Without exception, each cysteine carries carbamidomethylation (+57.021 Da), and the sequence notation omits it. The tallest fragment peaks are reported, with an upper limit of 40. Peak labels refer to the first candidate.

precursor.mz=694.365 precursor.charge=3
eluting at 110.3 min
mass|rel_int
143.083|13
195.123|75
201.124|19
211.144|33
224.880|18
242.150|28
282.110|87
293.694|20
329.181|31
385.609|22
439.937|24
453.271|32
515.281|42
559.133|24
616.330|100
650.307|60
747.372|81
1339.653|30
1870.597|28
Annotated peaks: int SL (201.124), int LP (211.144), y2 (242.150), b3-H2O (282.110), y3 (329.181), int PLLE (453.271), y5 (515.281), y6 (616.330), y7 (747.372)
Candidate: DPSLPLLELQDIMTSVSGR[Label:13C(6)15N(4)], highly likely
Elemental formula: C83[13C]6H151N19[15N]4O31S
Calculated monoisotopic mass: 2080.0750 Da
Intensity explained: 59%
Cleavages seen: 5 of 18
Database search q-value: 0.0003
Taxon: Homo sapiens
Measured neutral mass: 2080.073 Da
Order not fixed by the main ion series: D1-I12, S15-V16, G18-R19

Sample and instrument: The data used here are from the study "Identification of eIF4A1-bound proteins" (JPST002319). Source species: Homo sapiens. Sample details: strain: HEK293; material: cells; extract: streptavidin pulldown; silac mix: light naive cells vs heavy SBP-tagged eIF4A1-expressing cells. The proteins underwent trypsin digestion. Run on Q Exactive.